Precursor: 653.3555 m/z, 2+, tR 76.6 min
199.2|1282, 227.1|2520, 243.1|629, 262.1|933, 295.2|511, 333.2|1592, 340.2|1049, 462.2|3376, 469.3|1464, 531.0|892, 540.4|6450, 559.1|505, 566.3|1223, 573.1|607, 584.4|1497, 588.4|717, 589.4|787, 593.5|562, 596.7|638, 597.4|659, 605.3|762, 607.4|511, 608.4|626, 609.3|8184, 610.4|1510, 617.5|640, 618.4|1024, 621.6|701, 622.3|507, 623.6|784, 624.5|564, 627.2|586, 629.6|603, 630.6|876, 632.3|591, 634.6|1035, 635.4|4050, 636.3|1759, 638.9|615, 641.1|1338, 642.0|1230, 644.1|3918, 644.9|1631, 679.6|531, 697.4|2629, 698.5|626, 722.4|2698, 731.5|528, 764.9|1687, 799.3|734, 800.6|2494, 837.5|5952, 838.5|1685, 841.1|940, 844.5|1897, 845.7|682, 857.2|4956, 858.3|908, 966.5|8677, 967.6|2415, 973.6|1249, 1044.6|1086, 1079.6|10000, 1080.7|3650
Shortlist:
1. LLIEDLFEASR 99%
Mods: none
Formula: C59H96N14O19
Calculated monoisotopic mass: 1304.6976 Da
Precursor mass error: -0.9 ppm
Explained intensity: 66%
Bond coverage: 8 of 10
Residues whose order the peaks leave open: S10-R11
Ion assignments: {"a2": 199.2, "b2": 227.1, "y2": 262.1, "y3": 333.2, "b3": 340.2, "y4": 462.2, "b4": 469.3, "y9 2+": 540.4, "b5-H2O": 566.3, "b5": 584.4, "y5": 609.3, "y5 M+1": 610.4, "prec-H2O 2+": 644.1, "b6": 697.4, "b6 M+1": 698.5, "y6": 722.4, "y7": 837.5, "y7 M+1": 838.5, "b7": 844.5, "y8": 966.5, "y8 M+1": 967.6, "b8": 973.6, "b9": 1044.6, "y9": 1079.6, "y9 M+1": 1080.7}

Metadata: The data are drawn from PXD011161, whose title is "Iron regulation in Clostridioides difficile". The sample derives from Clostridioides difficile 050-P50-2011. Sample details: material: cells (cytoplasmic proteome); genotype: wild type; treatment: high iron; dose: 15 µM iron; time: exponential growth phase; medium: Clostridium difficile minimal medium (CDMM). Proteolysis: trypsin. Fragmentation by CID; spectra measured on LTQ Orbitrap Elite. Fragment masses are of low resolution, good to about 0.5 m/z.